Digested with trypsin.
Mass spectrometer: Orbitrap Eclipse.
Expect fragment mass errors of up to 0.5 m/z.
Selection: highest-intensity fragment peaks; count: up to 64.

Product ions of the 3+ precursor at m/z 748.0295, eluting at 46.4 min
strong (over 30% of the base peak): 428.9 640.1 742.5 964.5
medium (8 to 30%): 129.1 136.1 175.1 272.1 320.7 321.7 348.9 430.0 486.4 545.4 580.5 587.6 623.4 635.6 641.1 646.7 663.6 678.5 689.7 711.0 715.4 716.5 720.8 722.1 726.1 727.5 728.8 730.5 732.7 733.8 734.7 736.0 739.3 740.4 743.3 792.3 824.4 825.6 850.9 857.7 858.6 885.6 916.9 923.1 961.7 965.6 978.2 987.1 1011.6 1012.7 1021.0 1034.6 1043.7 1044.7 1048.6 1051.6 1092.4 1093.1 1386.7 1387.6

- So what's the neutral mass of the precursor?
  In daltons, 2241.067, from (m/z − 1.00728) × 3.

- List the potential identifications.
  RLEETYGDSYGDSEVRLPR - confident

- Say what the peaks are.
  175.1 = y1, 272.1 = y2, 320.7 = y5 2+, 428.9 = y7 2+, 486.4 = y8 2+, 640.1 = y11 2+, 726.1 = y13 2+, 987.1 = y17 2+, 1043.7 = y18 2+, 792.3 = b6, 964.5 = b8, 1051.6 = b9, 1386.7 = b12, 623.4 = y5-NH3, 129.1 = a1, 1034.6 = b18 2+ or y18-H2O 2+, 136.1 = Imm-Y, 965.6 = b8 iso1, 1387.6 = b12 iso1

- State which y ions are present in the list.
  y1, y2, y5, y7, y8, y11, y13, y17 and y18.

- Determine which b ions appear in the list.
  b6, b8, b9 and b12.